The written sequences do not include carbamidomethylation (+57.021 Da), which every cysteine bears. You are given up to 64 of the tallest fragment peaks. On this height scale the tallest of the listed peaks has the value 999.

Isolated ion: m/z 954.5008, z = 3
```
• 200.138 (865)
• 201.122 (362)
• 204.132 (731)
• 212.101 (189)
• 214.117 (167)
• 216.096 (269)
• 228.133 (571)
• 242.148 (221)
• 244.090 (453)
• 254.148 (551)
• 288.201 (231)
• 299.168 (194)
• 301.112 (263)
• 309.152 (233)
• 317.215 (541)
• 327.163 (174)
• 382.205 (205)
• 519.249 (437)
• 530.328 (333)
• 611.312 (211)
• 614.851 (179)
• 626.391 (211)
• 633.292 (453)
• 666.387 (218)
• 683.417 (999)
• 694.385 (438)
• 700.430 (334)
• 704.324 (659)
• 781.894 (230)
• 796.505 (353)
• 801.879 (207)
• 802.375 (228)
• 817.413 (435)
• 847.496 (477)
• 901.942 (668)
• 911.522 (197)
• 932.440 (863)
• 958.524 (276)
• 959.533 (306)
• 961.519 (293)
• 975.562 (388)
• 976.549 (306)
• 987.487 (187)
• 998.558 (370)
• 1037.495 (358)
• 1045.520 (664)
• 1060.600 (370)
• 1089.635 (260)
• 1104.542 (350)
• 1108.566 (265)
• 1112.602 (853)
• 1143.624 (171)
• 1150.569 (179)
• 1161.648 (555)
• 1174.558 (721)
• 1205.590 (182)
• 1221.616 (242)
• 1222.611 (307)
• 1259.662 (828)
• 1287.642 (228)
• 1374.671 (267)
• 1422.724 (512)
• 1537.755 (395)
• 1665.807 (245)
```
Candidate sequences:
  KIAVAYDSLVTPTQSLEIDLANTNER (confidence 99%)
Calculated mass: 2860.4818 Da; Mass error: -0.4 ppm; Backbone bonds with an ion: 13 of 25; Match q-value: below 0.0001; From protein: Prolyl endopeptidase (PHATRDRAFT_24161, B7GEE0); Position in protein: 501-526; Organism: Phaeodactylum tricornutum; Measured neutral mass: 2860.481 Da; Order taken from the database: K1-Y6, D7-L9, P12-Q14, T23-R26
What each peak is: [(932.44, "y8"), (1174.56, "y10"), (1045.52, "y9"), (704.32, "y6"), (1161.65, "b11"), (633.29, "y5"), (519.25, "y4"), (817.41, "y7"), (1060.60, "b10"), (961.52, "b9"), (1374.67, "y12"), (1108.57, "y20 2+"), (309.15, "int PTQ-H2O"), (1287.64, "y11"), (242.15, "int AVA"), (299.17, "int LAN"), (327.16, "int PTQ"), (1143.62, "b11-H2O")]

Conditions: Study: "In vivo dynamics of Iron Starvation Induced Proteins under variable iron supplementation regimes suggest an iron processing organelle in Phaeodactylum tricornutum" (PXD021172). The origin of the sample is Phaeodactylum tricornutum. The sample: material: cells. Protease for the digest: trypsin. The data come from Q Exactive Plus.